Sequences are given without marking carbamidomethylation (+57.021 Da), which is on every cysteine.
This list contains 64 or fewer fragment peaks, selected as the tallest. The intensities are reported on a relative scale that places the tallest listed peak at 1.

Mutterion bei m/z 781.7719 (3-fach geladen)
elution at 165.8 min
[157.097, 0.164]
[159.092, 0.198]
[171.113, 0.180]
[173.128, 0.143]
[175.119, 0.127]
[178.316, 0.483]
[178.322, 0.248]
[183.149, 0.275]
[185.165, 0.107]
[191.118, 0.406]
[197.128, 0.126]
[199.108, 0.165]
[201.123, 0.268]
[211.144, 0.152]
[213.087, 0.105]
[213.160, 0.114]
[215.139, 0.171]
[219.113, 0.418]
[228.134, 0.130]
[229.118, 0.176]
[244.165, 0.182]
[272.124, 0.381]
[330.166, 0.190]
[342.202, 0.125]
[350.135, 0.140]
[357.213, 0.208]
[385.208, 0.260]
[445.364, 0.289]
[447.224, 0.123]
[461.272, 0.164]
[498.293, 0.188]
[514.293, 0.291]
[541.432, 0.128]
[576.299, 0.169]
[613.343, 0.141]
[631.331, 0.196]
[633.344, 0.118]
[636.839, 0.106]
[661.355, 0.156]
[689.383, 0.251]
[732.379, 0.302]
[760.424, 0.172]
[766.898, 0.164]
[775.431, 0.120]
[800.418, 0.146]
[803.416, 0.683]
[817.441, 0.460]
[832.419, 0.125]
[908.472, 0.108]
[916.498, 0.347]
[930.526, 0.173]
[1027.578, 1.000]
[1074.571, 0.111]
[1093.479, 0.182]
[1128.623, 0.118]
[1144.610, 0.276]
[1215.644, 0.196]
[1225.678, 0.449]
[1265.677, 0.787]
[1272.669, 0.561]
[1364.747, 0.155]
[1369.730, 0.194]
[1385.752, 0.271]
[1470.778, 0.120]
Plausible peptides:
  GVDILYVLTGSPTPIQLDNLSK: probable, 90%
Formula: C106H175N25O34 | Monoisotopic mass: 2342.2733 Da | Precursor error: +8.8 ppm | Share of listed intensity explained: 35% | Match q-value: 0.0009 | Measured neutral mass: 2342.294 Da | Order not shown by the fragments: G1-V2, G10-S11, N19-K22
Identified fragments:
b2: 157.097
b3: 272.124
internal DIL: 342.202
a4: 357.213
b4: 385.208
y4: 461.272
b5: 498.293
y9^2: 514.293
y5: 576.299
y11^2: 613.343
b6: 661.355
y6: 689.383
b7: 760.424
y7-NH3: 800.418
y7: 817.441
y8: 930.526
y9: 1027.578
y10: 1128.623
y11: 1225.678
y13: 1369.730
y14: 1470.778

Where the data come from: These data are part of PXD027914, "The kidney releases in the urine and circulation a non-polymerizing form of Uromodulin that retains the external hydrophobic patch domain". The sample: organism: Homo sapiens; method: Orbitrap Fusion Lumos, trypsin digest, EThcD. Digestion enzyme: trypsin. Precursors were fragmented using HCD.